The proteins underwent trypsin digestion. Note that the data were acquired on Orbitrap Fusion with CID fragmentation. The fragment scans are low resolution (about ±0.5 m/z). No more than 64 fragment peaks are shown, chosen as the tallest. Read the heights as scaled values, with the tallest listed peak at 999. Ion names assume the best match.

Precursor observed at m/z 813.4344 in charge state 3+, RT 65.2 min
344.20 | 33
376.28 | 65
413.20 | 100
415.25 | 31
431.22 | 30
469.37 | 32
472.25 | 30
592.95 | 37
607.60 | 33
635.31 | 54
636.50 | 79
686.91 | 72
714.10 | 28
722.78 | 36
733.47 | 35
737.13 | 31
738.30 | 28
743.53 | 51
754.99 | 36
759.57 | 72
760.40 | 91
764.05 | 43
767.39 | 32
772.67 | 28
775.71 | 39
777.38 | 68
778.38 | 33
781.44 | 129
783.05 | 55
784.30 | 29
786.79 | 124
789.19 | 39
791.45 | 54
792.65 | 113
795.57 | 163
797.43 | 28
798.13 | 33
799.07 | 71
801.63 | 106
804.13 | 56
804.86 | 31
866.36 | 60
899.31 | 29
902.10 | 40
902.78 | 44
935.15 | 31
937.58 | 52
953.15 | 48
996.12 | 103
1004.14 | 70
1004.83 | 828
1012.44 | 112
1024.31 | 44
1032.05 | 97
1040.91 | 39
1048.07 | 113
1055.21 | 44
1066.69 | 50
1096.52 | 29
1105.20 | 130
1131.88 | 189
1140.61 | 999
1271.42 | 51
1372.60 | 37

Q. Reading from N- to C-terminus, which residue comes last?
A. Lysine, i.e. K.

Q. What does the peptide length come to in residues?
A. 16 residues.

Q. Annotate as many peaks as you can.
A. 376.28 y1+ +K(+229.16), 733.47 y2+ +K(+229.16), 937.58 y4+ +GF, 686.91 y8++, 743.53 y9++ +L, 786.79 y10++ +S, 1012.44 y14++, 1048.07 y15++ +A, 344.20 b1+ +(+229.16)-N, 415.25 b2+ +A, 472.25 b3+ +G, 635.31 b4+ +Y, 795.57 b5+ +C(+57.02), 866.36 b6+ +A, 1066.69 b8+ +SL, 1032.05 b15++, 777.38 b5-H2O+

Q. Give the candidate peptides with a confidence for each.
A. (+229.16)-NAGYC(+57.02)ASLTSC(+57.02)SGFK(+229.16)K(+229.16)
Confidence: 99%

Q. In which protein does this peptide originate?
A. Lithostathine-1-beta (REG1B, P48304), residues 133 to 148.

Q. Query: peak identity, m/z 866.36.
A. That peak, m/z 866.36, is b6+: the first 6 residues (NAGYCA), charge 1+.